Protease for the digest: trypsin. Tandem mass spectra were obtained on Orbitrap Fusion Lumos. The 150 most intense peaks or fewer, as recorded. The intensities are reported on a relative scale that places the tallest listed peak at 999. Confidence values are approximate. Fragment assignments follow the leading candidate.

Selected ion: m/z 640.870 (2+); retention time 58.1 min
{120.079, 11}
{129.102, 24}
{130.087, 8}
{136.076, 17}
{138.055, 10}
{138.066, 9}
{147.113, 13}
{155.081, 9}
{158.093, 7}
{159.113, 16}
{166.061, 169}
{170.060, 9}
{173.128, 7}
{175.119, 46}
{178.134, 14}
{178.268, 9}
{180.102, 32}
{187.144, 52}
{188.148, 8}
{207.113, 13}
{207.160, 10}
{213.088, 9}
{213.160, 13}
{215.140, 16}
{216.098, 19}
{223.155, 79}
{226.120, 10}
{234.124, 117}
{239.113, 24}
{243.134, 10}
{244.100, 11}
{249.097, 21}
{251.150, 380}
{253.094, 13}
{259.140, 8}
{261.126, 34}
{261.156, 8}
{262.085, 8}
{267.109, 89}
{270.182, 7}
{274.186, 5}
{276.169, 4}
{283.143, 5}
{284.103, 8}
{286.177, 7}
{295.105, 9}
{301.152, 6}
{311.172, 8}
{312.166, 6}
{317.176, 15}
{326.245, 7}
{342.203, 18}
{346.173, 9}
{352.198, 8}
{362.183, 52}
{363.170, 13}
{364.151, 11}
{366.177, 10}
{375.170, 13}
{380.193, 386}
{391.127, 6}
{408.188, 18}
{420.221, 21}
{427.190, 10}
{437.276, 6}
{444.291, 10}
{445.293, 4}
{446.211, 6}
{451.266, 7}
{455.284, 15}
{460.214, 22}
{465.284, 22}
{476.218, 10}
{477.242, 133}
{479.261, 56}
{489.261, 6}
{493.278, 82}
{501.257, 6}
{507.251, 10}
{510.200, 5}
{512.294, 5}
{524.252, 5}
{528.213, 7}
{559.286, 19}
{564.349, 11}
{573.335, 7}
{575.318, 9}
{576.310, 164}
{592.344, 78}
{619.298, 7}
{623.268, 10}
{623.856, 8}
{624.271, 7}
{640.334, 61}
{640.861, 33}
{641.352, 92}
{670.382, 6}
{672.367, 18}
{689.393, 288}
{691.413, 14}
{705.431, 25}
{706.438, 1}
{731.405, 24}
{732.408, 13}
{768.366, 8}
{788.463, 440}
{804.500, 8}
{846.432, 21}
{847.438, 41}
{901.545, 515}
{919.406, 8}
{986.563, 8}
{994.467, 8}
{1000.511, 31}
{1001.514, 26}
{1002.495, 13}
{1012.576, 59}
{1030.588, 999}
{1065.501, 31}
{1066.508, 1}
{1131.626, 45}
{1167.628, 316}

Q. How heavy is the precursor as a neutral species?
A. That works out to 1279.725 Da: (m/z − 1.00728) × 2.

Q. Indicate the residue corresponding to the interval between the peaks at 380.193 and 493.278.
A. With a residue mass of 113.084, leucine or isoleucine (L/I) matches the gap of 113.085.

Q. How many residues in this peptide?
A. Peptide length = 12 residues.

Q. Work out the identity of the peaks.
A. y1 +R (175.12), y2 +T (276.17), y4 +GS (420.22), y5 +G (477.24), y6 +V (576.31), y7 +L (689.39), y8 +V (788.46), y9 +I (901.55), y10 +E (1030.59), b2 +IH (251.15), b3 +E (380.19), b4 +I (493.28), b5 +V (592.34), b6 +L (705.43), b7 +V (804.50), y1-NH3 (158.09), y2-NH3 (259.14), y3-NH3 (346.17), y5-NH3 (460.21), y6-NH3 (559.29), y7-NH3 (672.37), y10-H2O (1012.58), y11-H2O²⁺ (575.32), b3-H2O (362.18), a2 (223.16), a3 (352.20), a4 (465.28), a5 (564.35), internal IV (213.16), internal EI-CO (215.14), internal HE-CO (239.11), internal EI (243.13), internal HE-H2O (249.10), internal HE (267.11), internal LVG (270.18), internal VGGS (301.15), internal IVL (326.25), internal EIV (342.20), internal EIVL (455.28), internal HEIV (479.26), b6+i (706.44)

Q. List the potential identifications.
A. IHEIVLVGGSTR, 0.99

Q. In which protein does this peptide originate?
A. Uncharacterized protein (g.27094, A0A1B6F5Q6, Cuerna arida), residues 330 to 341.

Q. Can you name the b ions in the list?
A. b2, b3, b4, b5, b6 and b7.

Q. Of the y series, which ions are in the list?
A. y1, y2, y4, y5, y6, y7, y8, y9 and y10.

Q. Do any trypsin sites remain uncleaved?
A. Missed sites: 0.